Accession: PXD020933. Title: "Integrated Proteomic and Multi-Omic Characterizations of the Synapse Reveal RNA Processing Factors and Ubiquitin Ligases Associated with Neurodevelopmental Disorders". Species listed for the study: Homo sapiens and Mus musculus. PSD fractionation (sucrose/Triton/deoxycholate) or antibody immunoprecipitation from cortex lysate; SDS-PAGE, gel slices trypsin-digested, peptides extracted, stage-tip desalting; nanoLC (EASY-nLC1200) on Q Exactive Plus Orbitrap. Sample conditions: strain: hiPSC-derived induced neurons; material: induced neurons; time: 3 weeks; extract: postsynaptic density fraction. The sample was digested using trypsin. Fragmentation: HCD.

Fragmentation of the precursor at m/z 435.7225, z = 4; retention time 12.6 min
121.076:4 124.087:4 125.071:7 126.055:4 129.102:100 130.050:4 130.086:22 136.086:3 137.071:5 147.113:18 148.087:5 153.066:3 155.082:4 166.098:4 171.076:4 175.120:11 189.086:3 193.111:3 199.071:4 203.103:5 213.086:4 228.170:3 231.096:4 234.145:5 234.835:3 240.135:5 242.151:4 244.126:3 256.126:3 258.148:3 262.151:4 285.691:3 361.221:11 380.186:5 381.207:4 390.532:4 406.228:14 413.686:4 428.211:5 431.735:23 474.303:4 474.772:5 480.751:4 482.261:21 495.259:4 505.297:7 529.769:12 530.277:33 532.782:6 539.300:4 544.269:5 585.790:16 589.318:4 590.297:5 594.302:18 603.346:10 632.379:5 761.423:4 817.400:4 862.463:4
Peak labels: y1 (147.11), y5 (632.38), y6 (761.42), y6^2 (381.21), y7 (862.46), y7^2 (431.74), y8^2 (482.26), y9^2 (532.78), y1-H2O (129.10), y1-NH3 (130.09), y2-H2O (258.15), b2-H2O (199.07), b4-H2O (428.21), b7-H2O^2 (380.19), a2 (189.09)
Top candidate: ESTKTETTTEIRSEK
Estimated probability: 90%
Modified residues: none
Calculated monoisotopic mass: 1738.8585 Da
Matched intensity: 45%
Cleavages seen: 6 of 14
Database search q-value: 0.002
Neutral mass: 1738.861 Da
Order taken from the database: E1-E6, I11-E14